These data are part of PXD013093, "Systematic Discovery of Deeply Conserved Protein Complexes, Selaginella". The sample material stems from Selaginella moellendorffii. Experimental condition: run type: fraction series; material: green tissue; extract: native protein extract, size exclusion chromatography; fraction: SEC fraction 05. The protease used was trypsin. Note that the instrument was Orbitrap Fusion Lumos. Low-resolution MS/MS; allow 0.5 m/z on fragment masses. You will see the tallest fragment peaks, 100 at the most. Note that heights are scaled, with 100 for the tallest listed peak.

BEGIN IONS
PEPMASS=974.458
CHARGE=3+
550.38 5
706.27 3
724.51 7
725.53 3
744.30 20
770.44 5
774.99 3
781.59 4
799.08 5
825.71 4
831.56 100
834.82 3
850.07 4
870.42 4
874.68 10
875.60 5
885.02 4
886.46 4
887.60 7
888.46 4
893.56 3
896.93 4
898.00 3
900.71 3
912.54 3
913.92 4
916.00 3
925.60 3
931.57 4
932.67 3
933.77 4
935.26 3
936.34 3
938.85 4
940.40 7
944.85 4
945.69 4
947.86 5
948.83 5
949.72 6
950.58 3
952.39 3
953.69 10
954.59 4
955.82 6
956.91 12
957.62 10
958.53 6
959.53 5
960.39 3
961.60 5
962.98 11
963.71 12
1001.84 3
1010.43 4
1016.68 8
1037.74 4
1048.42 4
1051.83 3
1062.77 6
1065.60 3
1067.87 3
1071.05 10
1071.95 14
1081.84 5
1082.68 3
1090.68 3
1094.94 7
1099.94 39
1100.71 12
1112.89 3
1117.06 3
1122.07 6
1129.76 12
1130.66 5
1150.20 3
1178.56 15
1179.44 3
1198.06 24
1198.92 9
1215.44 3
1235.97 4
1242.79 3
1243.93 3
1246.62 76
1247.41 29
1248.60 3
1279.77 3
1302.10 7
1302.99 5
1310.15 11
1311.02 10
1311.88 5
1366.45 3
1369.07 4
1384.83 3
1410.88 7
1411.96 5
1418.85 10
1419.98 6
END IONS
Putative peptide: WDEPPVGPFGTAEKPAIIESW[+31.9898]YDER
Probability: 75%
Competing matches: none of these (confidence 25%)
Observed mass: 2920.352 Da
Interpreted peaks:
* 887.60 = y6
* 1016.68 = y7
* 1129.76 = y8
* 1242.79 = y9
* 1410.88 = y11
* 1071.05 = y18²⁺
* 1099.94 = y19²⁺
* 1198.06 = y21²⁺
* 724.51 = b6
* 781.59 = b7
* 953.69 = b18²⁺
* 831.56 = y22³⁺ or b16-H2O²⁺
* 725.53 = b6 isotope
* 888.46 = y6 isotope
* 1130.66 = y8 isotope
* 1411.96 = y11 isotope